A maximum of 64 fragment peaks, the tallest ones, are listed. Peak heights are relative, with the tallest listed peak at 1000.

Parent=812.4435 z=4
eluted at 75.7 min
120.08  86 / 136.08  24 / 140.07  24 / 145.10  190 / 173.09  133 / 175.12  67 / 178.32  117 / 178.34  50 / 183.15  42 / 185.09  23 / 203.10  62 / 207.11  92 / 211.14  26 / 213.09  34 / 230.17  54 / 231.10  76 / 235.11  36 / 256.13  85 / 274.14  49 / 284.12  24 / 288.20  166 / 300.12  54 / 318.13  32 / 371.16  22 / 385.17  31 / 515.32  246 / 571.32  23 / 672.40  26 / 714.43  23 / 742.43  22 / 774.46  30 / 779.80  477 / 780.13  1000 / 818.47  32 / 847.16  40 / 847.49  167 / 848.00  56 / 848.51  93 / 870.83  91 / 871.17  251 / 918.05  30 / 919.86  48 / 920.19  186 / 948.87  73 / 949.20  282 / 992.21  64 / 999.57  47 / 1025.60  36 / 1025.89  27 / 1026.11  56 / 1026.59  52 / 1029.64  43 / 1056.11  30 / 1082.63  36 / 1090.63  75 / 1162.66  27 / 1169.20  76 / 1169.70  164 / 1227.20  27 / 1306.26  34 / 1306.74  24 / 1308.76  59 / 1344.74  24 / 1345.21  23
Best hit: TATESFASDPILYRPVAVALDTK(tmt)GPEIR
Probability: 0.90
Modified residues: a TMT 6/10/11-plex tag on K23 | Calculated mass: 3245.7499 Da | Precursor error: -1.5 ppm | Share of listed intensity explained: 64% | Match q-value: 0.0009 | Organism: Homo sapiens | Measured neutral mass: 3245.745 Da | Residues whose order the peaks leave open: T1-A2, S8-D9, P10-R14, P15-A17, V18-D21, T22-K23, G24-E26
Annotated peaks: y19(3+)+i at 780.13 | y19(3+) at 779.80 | y22(3+)+i at 871.17 | y7(2+) at 515.32 | a2 at 145.10 | y2 at 288.20 | y19(2+)+i at 1169.70 | b2 at 173.09 | y14(2+)+i at 848.51 | y22(3+) at 870.83 | imm F at 120.08 | b3-H2O at 256.13 | y19(2+) at 1169.20 | y24(3+) at 948.87 | y1 at 175.12 | y14(2+) at 848.00 | int(SDP) at 300.12 | intact tag at 230.17 | b3 at 274.14 | y23(3+) at 919.86 | y21(3+) at 847.16 | int(TES) at 318.13 | b4-H2O at 385.17 | int(GPE) at 284.12 | imm Y at 136.08 | y11(2+) at 714.43 | y5 at 571.32 | int(ASDP) at 371.16

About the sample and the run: The sample was obtained from Homo sapiens. The sample: material: cultured cells. Proteins were digested with trypsin. Fragmentation by HCD; spectra measured on Orbitrap Fusion Lumos.